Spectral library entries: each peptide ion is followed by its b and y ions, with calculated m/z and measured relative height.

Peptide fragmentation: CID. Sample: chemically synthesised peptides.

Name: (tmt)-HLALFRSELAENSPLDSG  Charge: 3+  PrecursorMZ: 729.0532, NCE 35
278.098 22 y3+
484.306 45 b6++
488.235 269 y5+
527.822 34 b7++
575.267 101 y6+
592.343 168 b8++
648.885 382 b9++
664.434 22 b4+
684.404 494 b10++
687.828 34 y13++
689.310 90 y7+
748.925 337 b11++
761.363 22 y14++
805.946 247 b12++
811.503 22 b5+
818.353 101 y8+
849.462 999 b13++
853.423 11 y16++
889.390 112 y9+
897.989 22 b14++
909.965 34 y17++
954.531 539 b15++
1002.474 34 y10+
1012.044 281 b16++
1218.548 11 y12+

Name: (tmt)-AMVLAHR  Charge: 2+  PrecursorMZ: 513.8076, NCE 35
175.119 360 y1+
248.653 40 y4++
301.207 150 b1+
312.178 40 y2+
383.215 80 y3+
426.752 140 b6++
432.248 160 b2+
496.299 310 y4+
531.316 220 b3+
595.367 120 y5+
644.400 370 b4+
715.437 999 b5+
726.408 250 y6+
852.496 430 b6+

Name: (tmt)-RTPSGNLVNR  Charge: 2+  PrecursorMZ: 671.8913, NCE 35
386.271 599 b1+
388.230 100 y3+
478.280 400 b7++
479.259 300 y9++
487.319 100 b2+
501.314 200 y4+
527.814 400 b8++
584.372 799 b3+
615.357 200 y5+
842.468 100 b6+
856.464 999 y8+
955.552 100 b7+
957.511 999 y9+
1054.621 200 b8+
1168.664 899 b9+

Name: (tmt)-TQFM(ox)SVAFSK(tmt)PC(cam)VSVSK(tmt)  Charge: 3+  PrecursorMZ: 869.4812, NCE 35
376.276 143 y1+
681.913 143 y8++
725.429 285 y9++
798.963 428 y10++
801.442 714 b10++
834.481 714 y11++
840.412 143 b5+
884.016 143 y12++
927.532 143 y13++
1005.560 999 y7+
1010.518 143 b7+
1157.586 143 b8+

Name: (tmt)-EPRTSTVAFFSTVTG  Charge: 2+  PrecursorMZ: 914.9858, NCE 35
359.213 100 b1+
456.266 10 b2+
500.785 30 b7++
536.303 50 b8++
609.838 150 b9++
611.304 30 y6+
612.367 30 b3+
683.372 270 b10++
713.414 50 b4+
726.888 230 b11++
735.883 20 y14++
758.372 20 y7+
777.412 340 b12++
800.446 30 b5+
826.946 629 b13++
829.409 999 y8+
877.470 430 b14++
1000.562 60 b7+
1071.600 90 b8+
1218.668 110 b9+
1365.736 70 b10+
1452.768 40 b11+
1470.759 140 y14+
1553.816 20 b12+
1652.885 10 b13+

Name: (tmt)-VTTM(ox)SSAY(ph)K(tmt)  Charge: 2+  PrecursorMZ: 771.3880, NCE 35
329.239 210 b1+
376.276 90 y1+
430.286 110 b2+
531.334 130 b3+
619.305 90 y2+
678.369 140 b4+
690.343 999 y3+
777.375 130 y4+
852.433 40 b6+
864.407 240 y5+
923.471 50 b7+
1011.442 60 y6+
1112.490 70 y7+
1166.500 40 b8+
1213.537 170 y8+

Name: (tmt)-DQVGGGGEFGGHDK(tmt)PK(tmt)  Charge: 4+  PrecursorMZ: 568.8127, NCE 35
345.197 70 b1+
361.562 180 y5+++
376.276 50 y1+
380.569 90 y6+++
399.577 180 y7+++
415.797 390 y3++
448.599 819 y8+++
473.256 999 b2+
491.614 90 y9+++
510.621 200 y10+++
529.628 220 y11+++
541.840 170 y5++
548.635 180 y12+++
572.324 40 b3+
598.861 769 y7++
600.641 410 b14+++
629.346 140 b4+
643.351 30 y15+++
664.315 90 b12++
672.395 480 y8++
686.367 130 b5+
721.829 150 b13++
736.917 90 y9++
743.389 120 b6+
765.427 90 y10++
793.938 90 y11++
800.410 150 b7+
822.449 70 y12++
830.586 40 y3+
850.960 170 y13++
929.453 370 b8+
1076.521 40 b9+
1133.542 20 b10+
1190.564 30 b11+

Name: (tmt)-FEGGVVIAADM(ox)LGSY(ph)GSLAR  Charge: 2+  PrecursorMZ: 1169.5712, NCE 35
359.240 20 y3+
377.239 70 b1+
446.272 20 y4+
503.294 40 y5+
506.281 210 b2+
563.303 80 b3+
620.324 170 b4+
719.393 450 b5+
746.323 70 y6+
810.379 20 y15++
818.461 649 b6+
833.355 120 y7+
859.913 20 y16++
888.424 10 y17++
890.377 310 y8+
916.934 10 y18++
931.545 669 b7+
981.456 60 y19++
1002.582 370 b8+
1003.461 290 y9+
1073.619 310 b9+
1150.496 539 y10+
1188.646 999 b10+
1265.523 180 y11+
1335.682 80 b11+
1336.560 190 y12+
1407.597 360 y13+
1448.766 160 b12+
1505.787 50 b13+
1520.682 250 y14+
1592.819 30 b14+
1619.750 160 y15+
1718.818 30 y16+
1775.840 30 y17+
1832.861 110 y18+
1835.849 20 b15+
1961.904 30 y19+

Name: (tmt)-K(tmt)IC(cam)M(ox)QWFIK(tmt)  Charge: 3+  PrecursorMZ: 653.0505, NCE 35
376.276 666 y1+
489.360 666 y2+
568.322 333 b5++
629.320 666 y7++
636.428 999 y3+
661.362 333 b6++
734.896 999 b7++
791.438 333 b8++
822.508 333 y4+

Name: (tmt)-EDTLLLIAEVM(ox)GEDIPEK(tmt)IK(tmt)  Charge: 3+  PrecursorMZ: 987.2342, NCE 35
359.213 60 b1+
376.276 270 y1+
423.812 170 y3++
474.240 180 b2+
488.334 20 y4++
489.360 160 y2+
536.860 529 y5++
575.287 70 b3+
593.402 999 y6++
650.916 150 y7++
688.371 160 b4+
715.437 100 y8++
743.948 210 y9++
801.456 450 b5+
817.465 100 y10++
846.618 90 y3+
867.000 230 y11++
914.540 679 b6+
931.521 170 y12++
975.660 80 y4+
1023.581 110 y14++
1027.624 659 b7+
1072.713 979 y5+
1080.124 200 y15++
1098.661 240 b8+
1136.666 120 y16++
1185.797 200 y6+
1193.208 20 y17++
1227.703 300 b9+
1236.171 70 b18++
1243.731 110 y18++
1292.713 320 b19++
1300.824 200 y7+
1326.772 180 b10+
1429.867 60 y8+
1473.807 80 b11+
1486.888 160 y9+
1530.829 30 b12+
1633.923 90 y10+
1659.871 50 b13+
1774.898 280 b14+
1862.035 10 y12+
1887.982 120 b15+
1933.072 10 y13+

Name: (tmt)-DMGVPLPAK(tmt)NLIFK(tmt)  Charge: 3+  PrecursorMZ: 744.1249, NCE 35
345.197 110 b1+
376.276 110 y1+
476.238 60 b2+
523.344 220 y2+
533.259 230 b3+
610.910 70 y6++
632.328 539 b4+
636.428 160 y3+
646.429 20 y7++
684.410 130 b9++
694.955 629 y8++
729.380 70 b5+
749.512 40 y4+
751.497 30 y9++
797.973 290 b11++
800.024 999 y10++
842.464 160 b6+
849.558 50 y11++
854.515 280 b12++
863.555 100 y5+
878.068 160 y12++
928.049 110 b13++
943.589 220 y13++
1010.554 30 b8+
1220.813 20 y6+
1388.903 40 y8+
1599.040 20 y10+

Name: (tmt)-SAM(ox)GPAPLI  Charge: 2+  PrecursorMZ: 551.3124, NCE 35
245.186 10 y2+
342.239 639 y3+
388.239 30 b2+
510.329 20 y5+
535.275 60 b3+
567.350 40 y6+
592.296 20 b4+
714.385 30 y7+
760.386 999 b6+
970.523 30 b8+

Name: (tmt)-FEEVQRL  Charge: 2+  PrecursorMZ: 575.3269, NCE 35
288.203 30 y2+
377.239 170 b1+
387.211 20 y6++
416.262 60 y3+
506.281 420 b2+
509.780 879 b6++
515.330 599 y4+
635.324 999 b3+
644.373 330 y5+
734.392 619 b4+
773.415 240 y6+
862.451 480 b5+
1018.552 10 b6+

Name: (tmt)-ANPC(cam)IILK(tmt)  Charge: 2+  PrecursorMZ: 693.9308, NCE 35
301.207 230 b1+
376.276 330 y1+
415.250 569 b2+
486.809 40 y6++
489.360 350 y2+
512.303 20 b3+
543.831 20 y7++
602.444 310 y3+
672.334 140 b4+
715.528 140 y4+
785.418 260 b5+
875.559 70 y5+
898.502 310 b6+
972.611 999 y6+
1011.586 290 b7+
1086.654 330 y7+